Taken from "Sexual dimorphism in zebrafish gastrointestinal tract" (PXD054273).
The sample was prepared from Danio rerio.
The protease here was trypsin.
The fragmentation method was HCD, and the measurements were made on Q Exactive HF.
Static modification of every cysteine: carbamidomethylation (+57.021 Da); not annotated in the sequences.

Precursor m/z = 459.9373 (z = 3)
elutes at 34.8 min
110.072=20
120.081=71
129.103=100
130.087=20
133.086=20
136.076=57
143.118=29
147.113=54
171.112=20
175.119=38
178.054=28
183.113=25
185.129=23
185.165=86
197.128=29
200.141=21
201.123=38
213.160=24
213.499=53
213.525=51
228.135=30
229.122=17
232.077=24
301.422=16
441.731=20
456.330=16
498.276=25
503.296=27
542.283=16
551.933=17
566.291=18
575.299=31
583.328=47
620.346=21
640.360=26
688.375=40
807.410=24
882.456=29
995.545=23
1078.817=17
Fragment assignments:
175.12 y1 +R
503.30 y4 +LNT
640.36 y5 +H
882.46 y7 +NQ
441.73 y7^2
995.55 y8 +L
498.28 y8^2
583.33 y10^2 +AV
213.16 b2 +VL
185.17 a2
110.07 Imm-H
Matches:
* VLAVLNQHLNTR [99%]
Chemical formula: C60H104N20O17
Monoisotopic mass: 1376.7888 Da
Precursor mass error: +0.9 ppm
Backbone bonds with an ion: 6 of 11
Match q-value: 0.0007
Protein's organism: Danio rerio
Observed mass: 1376.790 Da
Stretches of unproven order: V1-L2, A3-V4, N6-Q7, L9-T11